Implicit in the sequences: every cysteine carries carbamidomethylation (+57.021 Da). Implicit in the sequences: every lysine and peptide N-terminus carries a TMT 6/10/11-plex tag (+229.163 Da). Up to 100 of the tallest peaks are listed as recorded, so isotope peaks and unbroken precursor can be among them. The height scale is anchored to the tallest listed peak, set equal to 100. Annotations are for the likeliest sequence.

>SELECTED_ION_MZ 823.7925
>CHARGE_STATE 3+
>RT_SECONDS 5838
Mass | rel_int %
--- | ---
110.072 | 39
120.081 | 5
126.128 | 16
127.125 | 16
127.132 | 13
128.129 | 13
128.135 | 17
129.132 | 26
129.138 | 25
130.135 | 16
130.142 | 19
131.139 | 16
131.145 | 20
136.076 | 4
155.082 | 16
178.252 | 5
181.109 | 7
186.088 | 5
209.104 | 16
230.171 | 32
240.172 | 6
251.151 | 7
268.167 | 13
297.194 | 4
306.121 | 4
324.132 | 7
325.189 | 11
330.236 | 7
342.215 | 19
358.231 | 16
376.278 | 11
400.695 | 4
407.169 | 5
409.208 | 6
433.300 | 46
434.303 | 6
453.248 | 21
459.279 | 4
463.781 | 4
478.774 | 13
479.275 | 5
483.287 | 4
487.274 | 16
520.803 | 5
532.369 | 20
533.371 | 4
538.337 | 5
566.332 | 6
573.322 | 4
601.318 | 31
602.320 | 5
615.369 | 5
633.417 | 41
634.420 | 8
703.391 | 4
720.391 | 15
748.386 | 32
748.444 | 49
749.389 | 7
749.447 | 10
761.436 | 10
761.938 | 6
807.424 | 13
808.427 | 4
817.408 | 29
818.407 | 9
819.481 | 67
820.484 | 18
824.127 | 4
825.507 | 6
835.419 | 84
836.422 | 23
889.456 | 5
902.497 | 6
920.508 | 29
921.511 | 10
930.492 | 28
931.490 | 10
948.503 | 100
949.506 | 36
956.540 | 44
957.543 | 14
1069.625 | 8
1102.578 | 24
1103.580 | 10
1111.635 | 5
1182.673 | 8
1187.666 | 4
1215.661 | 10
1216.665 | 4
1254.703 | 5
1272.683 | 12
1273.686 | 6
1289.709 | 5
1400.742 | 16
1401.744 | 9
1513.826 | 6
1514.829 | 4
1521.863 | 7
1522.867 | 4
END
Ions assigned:
y1 +K: 376.278
y2 +G: 433.300
y3 +V: 532.369
y4 +T: 633.417
y5 +D: 748.444
y6 +A: 819.481
y7 +H: 956.540
y7^2: 478.774
y8 +I: 1069.625
y10 +GQ: 1254.703
y13 +PGL: 1521.863
y13^2: 761.436
b1 +Q: 358.231
b2 +E: 487.274
b3 +N: 601.318
b4 +F: 748.386
b5 +S: 835.419
b6 +L: 948.503
b8 +PG: 1102.578
b9 +L: 1215.661
b10 +G: 1272.683
b11 +Q: 1400.742
b12 +I: 1513.826
b5-H2O: 817.408
b6-H2O: 930.492
a1: 330.236
a2: 459.279
a3: 573.322
a4: 720.391
a5: 807.424
a6: 920.508
a9: 1187.666
int. PG: 155.082
int. HA-CO: 181.109
int. GQ: 186.088
int. HA: 209.104
int. IH: 251.151
int. LPG: 268.167
int. HAD: 324.132
int. PGLG: 325.189
int. PGLGQ: 453.248
int. PGLGQI: 566.332
H immonium: 110.072
F immonium: 120.081
cleaved tag: 230.171
reporter: 126.128
reporter: 127.125
reporter: 127.132
reporter: 128.129
reporter: 128.135
reporter: 129.132
reporter: 129.138
reporter: 130.135
reporter: 130.142
reporter: 131.139
reporter: 131.145
y2 13C: 434.303
y7^2 13C: 479.275
y3 13C: 533.371
b3 13C: 602.320
y4 13C: 634.420
b4 13C: 749.389
y5 13C: 749.447
y13^2 13C: 761.938
a5 13C: 808.427
b5-H2O 13C: 818.407
y6 13C: 820.484
b5 13C: 836.422
a6 13C: 921.511
b6-H2O 13C: 931.490
b6 13C: 949.506
y7 13C: 957.543
b8 13C: 1103.580
b9 13C: 1216.665
b10 13C: 1273.686
b11 13C: 1401.744
b12 13C: 1514.829
y13 13C: 1522.867
Match: QENFSLPGLGQIHADTVGK (99%)
Chemical formula: C104[13C]8H179N27[15N]2O33
Precursor mass error: +5.2 ppm
Explained intensity: 92%
Cleavages seen: 17 of 18
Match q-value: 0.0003
Protein: Hydrogenase (NiFe) small subunit HydA (Dhaf_2743, B8FWF7)
Protein's organism: Desulfitobacterium hafniense
Neutral mass: 2468.356 Da
Order taken from the database: P7-G8

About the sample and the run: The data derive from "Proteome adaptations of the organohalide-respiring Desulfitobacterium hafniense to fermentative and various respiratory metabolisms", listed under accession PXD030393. Organism: Desulfitobacterium hafniense DCB-2. Experimental condition: strain: DCB-2; material: cells; extract: OFF-Gel peptide fraction; fraction: 03. Digestion protease: trypsin. Tandem mass spectra were obtained on Orbitrap Fusion Lumos by means of HCD fragmentation.